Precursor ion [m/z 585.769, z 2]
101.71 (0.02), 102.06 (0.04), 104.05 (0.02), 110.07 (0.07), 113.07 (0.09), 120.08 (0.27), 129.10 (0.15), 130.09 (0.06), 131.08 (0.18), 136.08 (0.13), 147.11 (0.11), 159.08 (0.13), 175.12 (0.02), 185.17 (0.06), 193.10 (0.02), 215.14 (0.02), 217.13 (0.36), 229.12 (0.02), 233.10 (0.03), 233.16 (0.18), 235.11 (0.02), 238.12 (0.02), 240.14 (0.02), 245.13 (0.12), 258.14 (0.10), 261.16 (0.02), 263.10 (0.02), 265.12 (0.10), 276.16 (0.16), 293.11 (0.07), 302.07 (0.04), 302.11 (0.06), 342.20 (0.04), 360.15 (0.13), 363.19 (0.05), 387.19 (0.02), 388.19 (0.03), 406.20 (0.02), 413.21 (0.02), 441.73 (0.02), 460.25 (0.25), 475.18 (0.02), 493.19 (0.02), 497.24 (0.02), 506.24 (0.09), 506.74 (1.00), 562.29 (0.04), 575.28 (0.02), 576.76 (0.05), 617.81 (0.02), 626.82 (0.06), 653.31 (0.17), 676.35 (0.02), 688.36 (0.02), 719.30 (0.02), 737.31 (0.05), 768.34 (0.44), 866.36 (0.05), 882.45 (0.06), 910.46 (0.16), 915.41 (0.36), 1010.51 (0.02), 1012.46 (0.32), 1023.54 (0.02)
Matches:
1. GTPFDFTEEK, 99%
Elemental formula: C53H75N11O19 | Explained intensity: 69% | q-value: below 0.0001 | Order not fixed by the main ion series: G1-T2, T7-E8
Peaks accounted for:
m/z 147.11: y1
m/z 276.16: y2
m/z 506.24: y4
m/z 653.31: y5
m/z 768.34: y6
m/z 915.41: y7
m/z 1012.46: y8
m/z 506.74: y8²⁺
m/z 159.08: b2
m/z 129.10: y1-H2O
m/z 130.09: y1-NH3
m/z 258.14: y2-H2O
m/z 387.19: y3-H2O
m/z 238.12: b3-H2O
m/z 131.08: a2
m/z 576.76: precursor-H2O²⁺
m/z 217.13: internal-PF-CO
m/z 235.11: internal-FD-CO
m/z 245.13: internal-PF
m/z 263.10: internal-FD
m/z 360.15: internal-PFD
m/z 493.19: internal-DFTE
m/z 737.31: internal-PFDFTE
m/z 102.06: imm E
m/z 120.08: imm F

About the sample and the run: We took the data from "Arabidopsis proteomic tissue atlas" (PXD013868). Sample source (organism): Arabidopsis thaliana. Sample conditions: strain: Columbia-0; genotype: wild type. The proteins had been digested by trypsin. Recorded with HCD fragmentation (instrument: Q Exactive HF).